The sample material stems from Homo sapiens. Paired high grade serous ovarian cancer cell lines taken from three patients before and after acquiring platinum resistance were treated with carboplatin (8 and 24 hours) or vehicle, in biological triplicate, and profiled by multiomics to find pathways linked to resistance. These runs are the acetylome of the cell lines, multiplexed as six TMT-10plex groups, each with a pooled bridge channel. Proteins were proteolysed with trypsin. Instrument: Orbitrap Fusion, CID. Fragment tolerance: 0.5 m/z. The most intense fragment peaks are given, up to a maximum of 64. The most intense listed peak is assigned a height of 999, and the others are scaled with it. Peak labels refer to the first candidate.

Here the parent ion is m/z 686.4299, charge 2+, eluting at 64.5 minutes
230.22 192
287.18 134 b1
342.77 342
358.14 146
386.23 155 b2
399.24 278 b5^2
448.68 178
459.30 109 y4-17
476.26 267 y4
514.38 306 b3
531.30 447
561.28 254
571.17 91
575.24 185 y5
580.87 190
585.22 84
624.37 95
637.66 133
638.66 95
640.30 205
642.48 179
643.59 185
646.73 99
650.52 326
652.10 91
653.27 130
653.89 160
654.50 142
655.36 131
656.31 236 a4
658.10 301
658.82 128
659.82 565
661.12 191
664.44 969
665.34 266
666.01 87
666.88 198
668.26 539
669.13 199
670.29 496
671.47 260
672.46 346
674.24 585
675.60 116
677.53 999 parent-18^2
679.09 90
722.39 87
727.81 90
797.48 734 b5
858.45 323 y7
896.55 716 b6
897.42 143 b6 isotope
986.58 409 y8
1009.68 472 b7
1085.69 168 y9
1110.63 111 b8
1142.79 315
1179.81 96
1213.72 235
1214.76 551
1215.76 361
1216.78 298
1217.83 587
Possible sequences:
* [TMT6plex]-GVQK[Acetyl]LVLTSR (prob. 99%)
Mods: a TMT 6/10/11-plex tag on the N-terminus and acetylation on K4
Chemical formula: C58[13C]4H111N16[15N]O17
Intensity explained: 33%
Backbone bonds with an ion: 7 of 9
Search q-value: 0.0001
From protein: Fatty acid synthase (FASN, P49327)
Protein positions: 1908-1917
Organism: Homo sapiens
Observed mass: 1370.845 Da